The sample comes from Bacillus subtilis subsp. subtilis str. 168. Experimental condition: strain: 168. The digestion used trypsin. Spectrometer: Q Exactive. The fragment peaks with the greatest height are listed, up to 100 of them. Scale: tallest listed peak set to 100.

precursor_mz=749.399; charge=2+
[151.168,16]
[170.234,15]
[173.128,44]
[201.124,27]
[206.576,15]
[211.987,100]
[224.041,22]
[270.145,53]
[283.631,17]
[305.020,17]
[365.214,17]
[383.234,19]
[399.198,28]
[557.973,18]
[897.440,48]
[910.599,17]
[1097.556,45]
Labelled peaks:
399.198,y_3 +HDK
897.440,y_7
1097.556,y_9 +TV
201.124,b_2 +LS
270.145,b_3-H2O
383.234,b_4-H2O
173.128,a_2
Potential peptides:
1. LSSITVEQIQHDK, 90%
Elemental formula: C64H108N18O23
Matched intensity: 51%
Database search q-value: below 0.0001